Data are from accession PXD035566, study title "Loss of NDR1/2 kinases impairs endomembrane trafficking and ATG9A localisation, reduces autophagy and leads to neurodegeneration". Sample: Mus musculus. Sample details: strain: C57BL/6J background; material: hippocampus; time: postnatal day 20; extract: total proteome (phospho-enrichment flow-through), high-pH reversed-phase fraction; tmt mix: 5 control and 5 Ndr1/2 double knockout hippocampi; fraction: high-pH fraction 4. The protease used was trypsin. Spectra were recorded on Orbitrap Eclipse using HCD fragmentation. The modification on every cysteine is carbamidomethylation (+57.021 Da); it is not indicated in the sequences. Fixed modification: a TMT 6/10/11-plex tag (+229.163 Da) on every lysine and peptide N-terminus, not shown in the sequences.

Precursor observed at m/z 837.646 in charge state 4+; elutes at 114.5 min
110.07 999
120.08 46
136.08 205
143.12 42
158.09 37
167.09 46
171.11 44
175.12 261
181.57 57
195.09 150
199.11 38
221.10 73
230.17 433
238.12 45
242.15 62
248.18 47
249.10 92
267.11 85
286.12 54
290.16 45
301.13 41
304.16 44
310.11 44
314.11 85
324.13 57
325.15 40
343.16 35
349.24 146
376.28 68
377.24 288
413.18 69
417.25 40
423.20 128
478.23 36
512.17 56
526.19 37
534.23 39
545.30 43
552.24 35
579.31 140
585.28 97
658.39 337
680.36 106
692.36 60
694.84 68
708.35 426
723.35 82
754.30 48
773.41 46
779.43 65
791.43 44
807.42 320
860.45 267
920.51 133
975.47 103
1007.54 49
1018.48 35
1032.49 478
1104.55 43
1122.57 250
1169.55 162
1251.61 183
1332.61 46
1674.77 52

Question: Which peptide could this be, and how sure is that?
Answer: FW(ox)EVISDEHGIDPTGSYHGDSDLQLER
ID confidence: 90%
Could also be: none in contention

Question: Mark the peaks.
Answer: 175.12 is y1, 304.16 is y2, 417.25 is y3, 545.30 is y4, 658.39 is y5, 773.41 is y6, 860.45 is y7, 975.47 is y8, 1032.49 is y9, 1169.55 is y10, 585.28 is y10 2+, 1332.61 is y11, 1674.77 is y15, 377.24 is b1, 579.31 is b2, 708.35 is b3, 807.42 is b4, 920.51 is b5, 1007.54 is b6, 1122.57 is b7, 1251.61 is b8, 694.84 is b9 2+, 723.35 is b10 2+, 158.09 is y1-NH3, 1104.55 is b7-H2O, 349.24 is a1, 680.36 is a3, 779.43 is a4, 143.12 is int GI-CO, 167.09 is int HG-CO, 171.11 is int GI, 195.09 is int HG, 199.11 is int PT, 242.15 is int LQ, 249.10 is int EH-H2O, 267.11 is int EH, 301.13 is int YH, 310.11 is int HGD, 324.13 is int EHG, 343.16 is int PTGS, 423.20 is int HGID, 110.07 is immonium H, 120.08 is immonium F, 136.08 is immonium Y, 230.17 is whole tag

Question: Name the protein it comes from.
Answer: Tubulin beta-2A chain (Tubb2a, Q7TMM9), residues 20 to 46 (not unique: other genes encoding it, 1).